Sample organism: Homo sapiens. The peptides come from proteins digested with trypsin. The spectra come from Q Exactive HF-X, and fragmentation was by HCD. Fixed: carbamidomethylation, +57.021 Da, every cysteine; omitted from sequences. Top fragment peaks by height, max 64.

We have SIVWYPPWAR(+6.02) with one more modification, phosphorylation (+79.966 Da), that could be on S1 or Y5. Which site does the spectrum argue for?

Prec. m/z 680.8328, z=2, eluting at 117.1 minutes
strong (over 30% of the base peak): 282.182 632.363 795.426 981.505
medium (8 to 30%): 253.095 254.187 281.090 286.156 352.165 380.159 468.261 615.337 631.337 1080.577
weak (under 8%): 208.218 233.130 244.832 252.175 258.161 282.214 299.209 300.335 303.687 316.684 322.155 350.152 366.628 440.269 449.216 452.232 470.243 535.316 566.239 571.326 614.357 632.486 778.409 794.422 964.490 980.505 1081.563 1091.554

Answer: S1 (S(+79.97)IVWYPPWAR(+6.02)). b3 at 380.159, y6 at 795.426 and y7 at 981.505: consistent with S1, not with Y5.

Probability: 0.99
Ion assignments: 632.363 y5; 981.505 y7; 795.426 y6; 282.182 b3-H3PO4; 380.159 b3; 468.261 b4-H3PO4; 253.095 a2; 281.090 b2; 1080.577 y8; 352.165 a3; 286.156 VW internal; 615.337 y5-NH3; 316.684 y5(2+); 258.161 VW-CO internal; 322.155 WY-CO internal; 350.152 WY internal; 566.239 b4; 452.232 PPWA internal; 449.216 VWY internal; 252.175 y2